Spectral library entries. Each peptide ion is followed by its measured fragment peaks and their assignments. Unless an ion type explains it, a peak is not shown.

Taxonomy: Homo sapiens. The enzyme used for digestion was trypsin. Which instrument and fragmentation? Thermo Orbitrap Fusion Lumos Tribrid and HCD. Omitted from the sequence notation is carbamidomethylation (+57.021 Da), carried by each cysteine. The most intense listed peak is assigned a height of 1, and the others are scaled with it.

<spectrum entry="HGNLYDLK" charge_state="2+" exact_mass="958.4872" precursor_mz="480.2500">
<productMz>84.081 86.096 88.039 110.071 129.102 130.086 136.075 147.112 167.093 172.071 195.087 200.139 228.134 242.185 260.196 279.096 285.156 291.120 292.101 309.130 375.224 392.181 394.220 422.214 700.303</productMz>
<h>0.497 0.952 0.051 1.000 0.500 0.438 0.262 0.577 0.063 0.067 0.245 0.055 0.043 0.053 0.275 0.042 0.091 0.118 0.028 0.174 0.058 0.028 0.093 0.230 0.129</h>
<ann>"Imm-K-NH3" "Imm-L/I" "Imm-D" "Imm-H" "y1-H2O" "y1-NH3" "Imm-Y" "y1" "a2" "int. GN" "b2" "int. NL-CO" "int. NL" "y2-H2O" "y2" "int. YD" "int. GNL" "b3-H2O" "b3-NH3" "b3" "y3" "int. LYD" "a4" "b4" "b6"</ann>
</spectrum>
Certainty: secure

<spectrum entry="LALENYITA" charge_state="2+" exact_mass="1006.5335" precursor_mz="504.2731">
<productMz>84.044 86.096 87.055 90.055 102.055 136.075 157.133 173.092 185.128 191.102 298.211 314.171 357.175 389.144 391.197 407.155 427.254 428.212 492.245 520.239 541.293 563.279 687.335 704.358</productMz>
<h>0.087 1.000 0.031 0.108 0.122 0.317 0.154 0.124 0.140 0.595 0.037 0.031 0.107 0.032 0.090 0.068 0.040 0.034 0.049 0.044 0.052 0.034 0.042 0.061</h>
<ann>"Imm-E-H2O" "Imm-L/I" "Imm-N" "y1" "Imm-E" "Imm-Y" "a2" "y2-H2O" "b2" "y2" "b3" "int. ALE" "int. LEN" "int. ENY-H2O" "int. NYI" "int. ENY" "b4" "int. ALEN" "int. NYIT" "int. LENY" "b5" "y5-H2O" "b6-NH3" "b6"</ann>
</spectrum>
Certainty: secure

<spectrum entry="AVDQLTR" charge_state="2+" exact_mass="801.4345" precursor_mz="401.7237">
<productMz>72.081 74.060 84.044 86.096 88.039 101.071 112.087 143.118 158.092 171.112 175.119 187.107 197.128 215.102 215.139 244.093 259.140 276.167 357.177 372.225 389.251 499.300 500.286 517.311 614.328 615.312 632.339</productMz>
<h>1.000 0.015 0.075 0.114 0.044 0.046 0.028 0.832 0.059 0.118 0.252 0.030 0.026 0.028 0.030 0.188 0.108 0.103 0.028 0.046 0.085 0.032 0.065 0.253 0.018 0.026 0.250</h>
<ann>"Imm-V" "Imm-T" "Imm-Q-NH3" "Imm-L/I" "Imm-D" "Imm-Q" "Imm-R-NH3" "a2" "y1-NH3" "b2" "y1" "int. VD-CO" "int. LT-H2O" "int. VD" "int. LT" "int. DQ" "y2-NH3" "y2" "int. DQL" "y3-NH3" "y3" "y4-H2O" "y4-NH3" "y4" "y5-H2O" "y5-NH3" "y5"</ann>
</spectrum>
Certainty: secure

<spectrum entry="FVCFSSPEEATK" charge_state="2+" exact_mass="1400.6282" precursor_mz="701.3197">
<productMz>102.055 120.081 129.102 130.086 133.043 147.113 173.091 219.149 227.103 247.144 248.160 260.105 280.111 308.105 319.198 356.146 377.126 395.136 407.177 427.181 430.232 448.240 528.230 656.325 674.337 761.368 830.392 848.399 995.472 1155.498</productMz>
<h>0.035 1.000 0.103 0.049 0.398 0.118 0.037 0.909 0.228 0.171 0.084 0.103 0.592 0.140 0.197 0.270 0.067 0.124 0.139 0.166 0.078 0.237 0.048 0.090 0.573 0.195 0.050 0.464 0.199 0.146</h>
<ann>"Imm-E" "Imm-F" "y1-H2O" "y1-NH3" "Imm-C(cam)" "y1" "int. AT" "a2" "int. PE" "b2" "y2" "int. VC" "int. CF-CO" "int. CF" "y3" "int. PEE" "int. CFS-H2O" "int. CFS" "b3" "int. PEEA" "y4-H2O" "y4" "int. PEEAT" "y6-H2O" "y6" "y7" "y8-H2O" "y8" "y9" "y10"</ann>
</spectrum>
Certainty: secure